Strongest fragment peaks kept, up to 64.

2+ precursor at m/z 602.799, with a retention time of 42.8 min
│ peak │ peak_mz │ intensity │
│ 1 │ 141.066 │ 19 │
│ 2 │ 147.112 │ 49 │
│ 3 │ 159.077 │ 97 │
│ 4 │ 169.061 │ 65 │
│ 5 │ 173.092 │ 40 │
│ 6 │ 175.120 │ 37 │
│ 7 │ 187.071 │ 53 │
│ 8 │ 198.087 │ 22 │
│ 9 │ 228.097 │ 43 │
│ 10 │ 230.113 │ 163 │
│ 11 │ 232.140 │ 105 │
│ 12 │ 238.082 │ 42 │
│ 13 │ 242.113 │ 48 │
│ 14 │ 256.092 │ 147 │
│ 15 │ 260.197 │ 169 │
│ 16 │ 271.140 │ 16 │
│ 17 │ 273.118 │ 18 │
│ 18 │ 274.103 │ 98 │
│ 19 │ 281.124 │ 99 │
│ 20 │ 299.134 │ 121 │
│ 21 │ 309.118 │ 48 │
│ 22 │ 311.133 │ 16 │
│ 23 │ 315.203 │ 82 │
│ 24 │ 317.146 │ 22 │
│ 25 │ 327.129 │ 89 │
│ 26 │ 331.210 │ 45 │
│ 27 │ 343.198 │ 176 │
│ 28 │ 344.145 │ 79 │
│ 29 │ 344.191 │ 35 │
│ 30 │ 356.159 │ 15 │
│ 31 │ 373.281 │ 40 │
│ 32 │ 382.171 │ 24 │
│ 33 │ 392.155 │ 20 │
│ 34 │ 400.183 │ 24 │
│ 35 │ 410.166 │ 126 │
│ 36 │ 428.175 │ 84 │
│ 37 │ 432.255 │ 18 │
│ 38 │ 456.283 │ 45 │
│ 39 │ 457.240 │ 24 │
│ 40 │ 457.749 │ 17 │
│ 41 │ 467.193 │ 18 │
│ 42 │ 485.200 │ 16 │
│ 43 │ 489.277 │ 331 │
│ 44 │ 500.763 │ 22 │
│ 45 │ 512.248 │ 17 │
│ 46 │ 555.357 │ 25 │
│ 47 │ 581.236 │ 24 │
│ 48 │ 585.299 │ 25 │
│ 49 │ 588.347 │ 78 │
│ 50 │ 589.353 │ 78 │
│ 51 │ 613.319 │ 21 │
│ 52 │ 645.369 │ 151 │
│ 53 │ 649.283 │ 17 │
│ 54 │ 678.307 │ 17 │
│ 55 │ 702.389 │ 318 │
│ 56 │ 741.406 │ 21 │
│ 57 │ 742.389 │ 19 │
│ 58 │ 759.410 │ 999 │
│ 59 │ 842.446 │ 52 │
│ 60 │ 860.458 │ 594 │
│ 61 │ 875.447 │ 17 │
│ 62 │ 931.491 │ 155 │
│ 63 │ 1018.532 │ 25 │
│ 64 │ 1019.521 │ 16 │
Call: EGSATGGGVGTVGR
Match confidence: almost certain
Mods: none
Matched intensity: 70%
Bond coverage: 12 of 13
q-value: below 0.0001
Organism: Bdellovibrio bacteriovorus
Observed mass: 1203.583 Da
Assigned peaks:
175.120: y1
232.140: y2
331.210: y3
432.255: y4
489.277: y5
588.347: y6
645.369: y7
702.389: y8
759.410: y9
860.458: y10
931.491: y11
1018.532: y12
187.071: b2
274.103: b3
741.406: y9-H2O
742.389: y9-NH3
842.446: y10-H2O
457.240: y11-H2O^2+
500.763: y12-H2O^2+
169.061: b2-H2O
256.092: b3-H2O
327.129: b4-H2O
428.175: b5-H2O
485.200: b6-H2O
159.077: a2
173.092: int AT
230.113: int ATG
271.140: int GGGV
273.118: int TGGG
317.146: int GSAT

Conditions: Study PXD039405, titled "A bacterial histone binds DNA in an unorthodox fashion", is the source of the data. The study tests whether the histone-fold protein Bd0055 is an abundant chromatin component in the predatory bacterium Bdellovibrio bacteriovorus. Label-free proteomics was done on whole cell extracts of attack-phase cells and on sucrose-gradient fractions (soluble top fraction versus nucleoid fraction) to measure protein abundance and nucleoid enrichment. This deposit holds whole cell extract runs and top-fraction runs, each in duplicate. Conditions of this sample: organism: Bdellovibrio bacteriovorus; material: cells; extract: whole cell extract; method: Q Exactive, HCD, 120 min gradient. For digestion, trypsin was used. Fragmentation was carried out by HCD.